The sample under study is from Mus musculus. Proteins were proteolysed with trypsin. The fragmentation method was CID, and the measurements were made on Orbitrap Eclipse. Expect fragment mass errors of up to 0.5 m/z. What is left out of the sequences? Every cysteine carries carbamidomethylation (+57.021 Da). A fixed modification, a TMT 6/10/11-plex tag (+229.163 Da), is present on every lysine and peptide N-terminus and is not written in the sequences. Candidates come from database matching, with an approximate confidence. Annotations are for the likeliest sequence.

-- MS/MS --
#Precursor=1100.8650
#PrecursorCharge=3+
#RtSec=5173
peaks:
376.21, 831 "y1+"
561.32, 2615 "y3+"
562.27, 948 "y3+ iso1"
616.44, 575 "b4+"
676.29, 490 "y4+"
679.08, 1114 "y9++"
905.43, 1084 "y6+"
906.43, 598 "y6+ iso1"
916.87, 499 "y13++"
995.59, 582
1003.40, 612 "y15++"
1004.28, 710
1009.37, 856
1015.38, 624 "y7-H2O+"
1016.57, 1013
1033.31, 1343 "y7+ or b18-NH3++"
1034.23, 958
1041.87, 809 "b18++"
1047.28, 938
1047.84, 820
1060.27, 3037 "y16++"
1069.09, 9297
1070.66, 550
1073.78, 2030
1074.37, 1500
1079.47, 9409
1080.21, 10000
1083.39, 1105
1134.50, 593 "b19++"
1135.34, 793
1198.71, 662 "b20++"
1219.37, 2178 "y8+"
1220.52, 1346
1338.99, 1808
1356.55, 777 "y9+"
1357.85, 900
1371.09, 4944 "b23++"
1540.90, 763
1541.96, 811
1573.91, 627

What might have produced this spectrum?
LGSETGSM[+15.9949]SSISSAEQFHWQTQDGQK
Probability: 99%
Competing matches: none in contention